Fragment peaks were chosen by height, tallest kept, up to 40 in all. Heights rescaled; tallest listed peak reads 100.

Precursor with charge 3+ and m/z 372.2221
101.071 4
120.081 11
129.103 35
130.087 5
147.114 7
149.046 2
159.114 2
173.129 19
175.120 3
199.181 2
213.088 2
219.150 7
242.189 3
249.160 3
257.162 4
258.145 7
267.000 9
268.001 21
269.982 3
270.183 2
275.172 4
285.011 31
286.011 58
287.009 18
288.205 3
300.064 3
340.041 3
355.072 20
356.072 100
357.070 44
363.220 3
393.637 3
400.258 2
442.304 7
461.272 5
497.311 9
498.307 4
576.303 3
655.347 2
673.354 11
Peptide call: SLKLPDSVQK
Confidence: 0.90
Also possible: none in contention
PTMs: none | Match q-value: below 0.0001 | From protein: Lon protease homolog, mitochondrial (PIM1, P36775) | Position in protein: 536-545 | Observed mass: 1113.644 Da | Order not shown by the fragments: S1-L4, S7-V8
Identified fragments: immonium Q = 101.07, y(1)-H2O+ = 129.10, y(1)-NH3+ = 130.09, y(1)+ = 147.11, a(2)+ = 173.13, y(2)-H2O+ = 257.16, y(2)-NH3+ = 258.15, b(5)++ = 270.18, y(2)+ = 275.17, b(4)+ = 442.30, y(4)+ = 461.27, y(5)+ = 576.30, y(6)-H2O+ = 655.35, y(6)+ = 673.35

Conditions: The sample was sourced from Saccharomyces cerevisiae. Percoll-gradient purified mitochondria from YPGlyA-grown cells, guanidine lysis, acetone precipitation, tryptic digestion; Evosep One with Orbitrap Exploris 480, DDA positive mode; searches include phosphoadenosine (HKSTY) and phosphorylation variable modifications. The sample: material: mitochondria; genotype: fmp40 deletion; method: Orbitrap Exploris 480, DDA positive mode. Peptides were generated by digestion with trypsin. Fragmentation used: HCD.